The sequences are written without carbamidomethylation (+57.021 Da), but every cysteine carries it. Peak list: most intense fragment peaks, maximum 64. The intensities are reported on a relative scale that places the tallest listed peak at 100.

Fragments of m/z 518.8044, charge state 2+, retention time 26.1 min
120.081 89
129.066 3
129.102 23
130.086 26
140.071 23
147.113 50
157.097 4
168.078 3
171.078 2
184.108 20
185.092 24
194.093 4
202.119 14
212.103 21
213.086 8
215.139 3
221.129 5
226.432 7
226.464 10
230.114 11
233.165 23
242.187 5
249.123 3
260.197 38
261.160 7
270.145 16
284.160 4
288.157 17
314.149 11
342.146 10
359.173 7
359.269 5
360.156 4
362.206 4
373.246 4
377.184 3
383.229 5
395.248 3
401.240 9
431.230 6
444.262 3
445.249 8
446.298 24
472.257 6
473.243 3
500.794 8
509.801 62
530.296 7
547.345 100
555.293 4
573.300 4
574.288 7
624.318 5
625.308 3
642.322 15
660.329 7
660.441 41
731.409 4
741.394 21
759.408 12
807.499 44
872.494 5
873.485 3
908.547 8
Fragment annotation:
547.345 y5
120.081 imm F
509.801 precursor-H2O²⁺
147.113 y1
807.499 y7
260.197 y2
130.086 y1-NH3
446.298 y4
129.102 y1-H2O
233.165 int(FI-CO)
212.103 b2-H2O
288.157 int(TSV)
270.145 int(TSV-H2O)
202.119 a2
759.408 b7-H2O
230.114 b2
401.240 int(ITSV)
908.547 y8
213.086 b2-NH3
359.173 b3-H2O
660.329 b6-H2O
261.160 int(FI)
574.288 b5-NH3
472.257 b4-H2O
359.269 y3
872.494 b8-H2O
221.129 int(TF-CO)
242.187 y2-H2O
362.206 int(TFI)
573.300 b5-H2O
360.156 b3-NH3
473.243 b4-NH3
377.184 b3
215.139 y4-NH3²⁺
395.248 y7-H2O²⁺
249.123 int(TF)
Peptide matches:
1) QTFITSVIK - 0.99
Precursor error: -2.1 ppm; Matched intensity: 72%; Observed mass: 1035.594 Da; Stretches of unproven order: none

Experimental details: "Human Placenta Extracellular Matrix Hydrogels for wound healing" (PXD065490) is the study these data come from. organism=Homo sapiens. The study develops injectable hydrogels from decellularized human placental extracellular matrix, with and without tannic acid crosslinking, for wound healing. Proteomics was used to characterise the protein content of the decellularized placental matrix; the runs form no compared groups. Sample details: material: decellularized placental extracellular matrix. The protein sample was treated with trypsin for digestion. The peptides were measured on Orbitrap Exploris 480.